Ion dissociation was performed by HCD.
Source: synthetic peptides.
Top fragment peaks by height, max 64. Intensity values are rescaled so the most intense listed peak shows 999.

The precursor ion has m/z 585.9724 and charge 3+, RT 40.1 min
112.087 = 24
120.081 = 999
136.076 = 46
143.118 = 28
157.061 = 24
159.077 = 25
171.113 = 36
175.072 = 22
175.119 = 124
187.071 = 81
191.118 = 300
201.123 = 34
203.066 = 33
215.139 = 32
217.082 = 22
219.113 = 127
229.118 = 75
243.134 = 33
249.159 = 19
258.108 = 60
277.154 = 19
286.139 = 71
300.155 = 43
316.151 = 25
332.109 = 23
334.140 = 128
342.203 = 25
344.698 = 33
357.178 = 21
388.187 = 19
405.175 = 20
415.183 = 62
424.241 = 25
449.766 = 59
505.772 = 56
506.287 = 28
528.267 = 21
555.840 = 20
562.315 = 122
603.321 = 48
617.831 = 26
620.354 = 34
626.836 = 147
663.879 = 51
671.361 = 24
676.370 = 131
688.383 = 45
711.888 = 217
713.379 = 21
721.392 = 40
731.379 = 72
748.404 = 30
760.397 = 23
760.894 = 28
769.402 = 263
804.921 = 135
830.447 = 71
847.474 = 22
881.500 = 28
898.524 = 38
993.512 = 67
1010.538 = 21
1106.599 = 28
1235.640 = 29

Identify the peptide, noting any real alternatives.
#1 FADAVELYVQSTTRR (0.99)

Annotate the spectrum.
112.09 imm R-17 | 120.08 imm F | 136.08 imm Y | 143.12 AV-28 internal | 159.08 AD-28 internal | 171.11 AV internal | 175.12 y1 | 187.07 AD internal | 191.12 a2 | 201.12 VE-28 internal | 215.14 EL-28 internal | 219.11 b2 | 229.12 VE internal | 243.13 EL internal | 249.16 LY-28 internal | 258.11 ADA internal | 277.15 LY internal | 286.14 DAV internal | 300.16 AVE internal | 334.14 b3 | 342.20 VEL internal | 357.18 ADAV internal | 405.18 b4 | 415.18 DAVE internal | 424.24 y7^2+ | 505.77 y8^2+ | 562.32 y9^2+ | 603.32 y5-17 | 617.83 y10-18^2+ | 626.84 y10^2+ | 676.37 y11^2+ | 711.89 y12^2+ | 731.38 y6-17 | 748.40 y6 | 760.40 y13-18^2+ | 760.89 y13-17^2+ | 769.40 y13^2+ | 804.92 y14^2+ | 830.45 y7-17 | 847.47 y7 | 993.51 y8-17 | 1010.54 y8 | 1106.60 y9-17 | 1235.64 y10-17

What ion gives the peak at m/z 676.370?
It is y11^2+ at m/z 676.370: the last 11 residues (VELYVQSTTRR), charge 2+.